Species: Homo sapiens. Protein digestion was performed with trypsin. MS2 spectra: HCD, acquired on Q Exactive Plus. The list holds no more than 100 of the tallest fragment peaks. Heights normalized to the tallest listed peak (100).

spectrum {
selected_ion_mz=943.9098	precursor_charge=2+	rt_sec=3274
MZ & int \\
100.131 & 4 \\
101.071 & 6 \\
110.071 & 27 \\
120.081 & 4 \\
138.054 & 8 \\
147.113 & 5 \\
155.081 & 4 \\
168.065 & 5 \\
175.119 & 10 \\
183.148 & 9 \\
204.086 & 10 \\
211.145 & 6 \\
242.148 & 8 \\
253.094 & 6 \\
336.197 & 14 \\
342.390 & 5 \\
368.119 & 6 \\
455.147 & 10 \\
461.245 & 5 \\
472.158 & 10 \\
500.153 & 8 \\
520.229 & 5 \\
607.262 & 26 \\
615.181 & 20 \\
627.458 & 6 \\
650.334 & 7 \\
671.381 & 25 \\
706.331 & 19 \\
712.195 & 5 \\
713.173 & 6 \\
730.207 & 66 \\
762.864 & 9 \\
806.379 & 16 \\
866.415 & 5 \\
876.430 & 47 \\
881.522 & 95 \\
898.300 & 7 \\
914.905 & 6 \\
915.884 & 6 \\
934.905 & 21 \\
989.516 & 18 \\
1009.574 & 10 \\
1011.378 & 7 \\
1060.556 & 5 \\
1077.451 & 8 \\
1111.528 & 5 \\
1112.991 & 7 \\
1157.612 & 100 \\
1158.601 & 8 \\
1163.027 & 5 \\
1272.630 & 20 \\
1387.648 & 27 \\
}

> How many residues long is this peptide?
17 residues.

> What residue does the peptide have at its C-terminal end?
The residue is arginine (R).

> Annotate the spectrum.
mz,ion
1157.612,y_11
730.207,b_6
876.430,y_8
110.071,immonium H
1387.648,y_13
607.262,y_5
934.905,precursor-H2O^2+
1272.630,y_12
615.181,b_5
706.331,y_6
989.516,y_9
806.379,y_15^2+
472.158,a_4
175.119,y_1
762.864,y_14^2+
242.148,int ALG
500.153,b_4
1011.378,b_9
898.300,b_8
253.094,int HD
368.119,int HDD
101.071,immonium Q
1060.556,y_10
520.229,y_4
712.195,b_6-H2O

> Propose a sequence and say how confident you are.
C[Carbamidomethyl]DSHDDPALGLVSGQC[Carbamidomethyl]R - 99%

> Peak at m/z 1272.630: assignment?
Peak m/z 1272.630 -> y_12: the last 12 residues (DPALGLVSGQCR), charge 1+.